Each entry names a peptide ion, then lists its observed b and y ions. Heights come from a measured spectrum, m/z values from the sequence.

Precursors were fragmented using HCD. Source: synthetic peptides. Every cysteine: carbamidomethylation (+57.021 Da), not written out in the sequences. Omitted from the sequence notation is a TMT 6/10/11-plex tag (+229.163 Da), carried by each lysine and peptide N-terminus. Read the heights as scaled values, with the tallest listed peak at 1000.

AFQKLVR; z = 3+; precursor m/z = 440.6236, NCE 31
175.119 / 1000 "y1+", 274.187 / 30 "y2+", 301.207 / 80 "b1+"
372.768 / 20 "y4++", 387.271 / 30 "y3+", 436.798 / 30 "y5++"
448.276 / 60 "b2+", 467.300 / 700 "b4++", 510.332 / 200 "y6++"
523.842 / 850 "b5++", 573.376 / 720 "b6++", 576.334 / 40 "b3+"

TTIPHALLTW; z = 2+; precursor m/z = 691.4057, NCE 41
205.097 / 30 "y1+", 306.145 / 50 "y2+", 331.218 / 10 "b1+"
390.234 / 620 "b5++", 419.235 / 10 "y7++", 425.753 / 250 "b6++"
432.266 / 150 "b2+", 482.295 / 30 "b7++", 545.350 / 1000 "b3+"
642.402 / 90 "b4+", 779.461 / 50 "b5+", 850.498 / 20 "b6+"

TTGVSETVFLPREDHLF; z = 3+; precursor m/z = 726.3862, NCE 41
166.086 / 170 "y1+", 279.170 / 130 "y2+", 331.218 / 290 "b1+"
416.229 / 60 "y3+", 432.266 / 210 "b2+", 489.287 / 840 "b3+"
588.355 / 1000 "b4+", 675.387 / 490 "b5+", 804.430 / 540 "b6+"
823.951 / 30 "b13++", 881.465 / 780 "b14++", 905.478 / 360 "b7+"
913.453 / 260 "y7+", 949.994 / 40 "b15++", 1004.546 / 160 "b8+"
1026.537 / 100 "y8+", 1151.615 / 60 "b9+", 1173.605 / 170 "y9+"
1264.699 / 30 "b10+", 1272.674 / 30 "y10+", 1373.721 / 20 "y11+"

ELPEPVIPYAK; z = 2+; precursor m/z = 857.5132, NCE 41
359.213 / 1000 "b1+", 376.276 / 290 "y1+", 447.313 / 190 "y2+"
472.297 / 420 "b2+", 569.350 / 50 "b3+", 610.376 / 70 "y3+"
698.392 / 210 "b4+", 707.429 / 740 "y4+", 795.445 / 50 "b5+"
820.513 / 80 "y5+", 894.513 / 130 "b6+", 1007.597 / 50 "b7+"
1016.634 / 70 "y7+", 1242.729 / 20 "y9+"